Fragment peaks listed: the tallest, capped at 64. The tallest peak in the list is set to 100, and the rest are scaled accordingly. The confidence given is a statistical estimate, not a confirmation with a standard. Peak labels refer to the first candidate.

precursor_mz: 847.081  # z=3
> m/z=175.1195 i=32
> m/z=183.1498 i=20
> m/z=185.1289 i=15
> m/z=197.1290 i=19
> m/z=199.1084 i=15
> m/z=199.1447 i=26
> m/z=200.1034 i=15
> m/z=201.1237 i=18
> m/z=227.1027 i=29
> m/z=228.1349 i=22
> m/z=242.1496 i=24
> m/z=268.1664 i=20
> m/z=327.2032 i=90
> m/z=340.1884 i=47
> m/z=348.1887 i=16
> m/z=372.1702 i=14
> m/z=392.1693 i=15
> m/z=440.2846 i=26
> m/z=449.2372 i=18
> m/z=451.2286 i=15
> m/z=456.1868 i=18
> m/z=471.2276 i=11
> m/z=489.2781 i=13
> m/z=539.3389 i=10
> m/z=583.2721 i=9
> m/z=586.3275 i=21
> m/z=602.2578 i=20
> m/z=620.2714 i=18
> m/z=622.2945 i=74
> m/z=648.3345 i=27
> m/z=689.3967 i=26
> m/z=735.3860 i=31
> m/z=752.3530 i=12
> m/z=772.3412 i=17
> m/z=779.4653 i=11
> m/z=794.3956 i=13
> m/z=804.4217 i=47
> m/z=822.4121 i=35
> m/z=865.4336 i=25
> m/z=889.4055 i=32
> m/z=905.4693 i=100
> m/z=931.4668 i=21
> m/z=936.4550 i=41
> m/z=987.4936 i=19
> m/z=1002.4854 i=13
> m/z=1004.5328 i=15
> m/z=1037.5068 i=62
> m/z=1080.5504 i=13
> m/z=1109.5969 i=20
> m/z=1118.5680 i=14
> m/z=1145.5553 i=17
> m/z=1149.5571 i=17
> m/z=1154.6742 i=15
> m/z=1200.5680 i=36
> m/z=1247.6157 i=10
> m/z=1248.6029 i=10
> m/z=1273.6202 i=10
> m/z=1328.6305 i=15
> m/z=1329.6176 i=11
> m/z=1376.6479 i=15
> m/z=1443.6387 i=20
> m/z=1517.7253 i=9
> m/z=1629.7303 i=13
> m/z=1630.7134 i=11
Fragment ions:
m/z 175.1195: y1 +R
m/z 451.2286: y3 +FE
m/z 622.2945: y5 +GN
m/z 735.3860: y6 +L
m/z 822.4121: y7 +S
m/z 936.4550: y8 +N
m/z 1037.5068: y9 +T
m/z 1200.5680: y10 +Y
m/z 1328.6305: y11 +Q
m/z 1443.6387: y12 +D
m/z 1629.7303: y13 +W
m/z 199.1447: b2 +VV
m/z 327.2032: b3 +Q
m/z 440.2846: b4 +L
m/z 779.4653: b7 +PEI
m/z 340.1884: internal LPE
m/z 471.2276: internal PEIM
Rank 1: VVQLPEIMWDQYTNSLGNFER (99%)
Chemical formula: C114H171N29O35S | Share of listed intensity explained: 39% | From protein: ZZ-type zinc finger-containing protein 3 (Zzz3, Q6KAQ7) | Position in protein: 566-586 | Species: Mus musculus | Observed mass: 2538.221 Da | Stretches of unproven order: P5-I7, G17-N18, F19-E20

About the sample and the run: The sample was sourced from Mus musculus. Sample details: material: nuclear extract; extract: GFP-trap immunoprecipitate. The proteins were cleaved with trypsin. These are HCD spectra acquired on Q Exactive HF-X.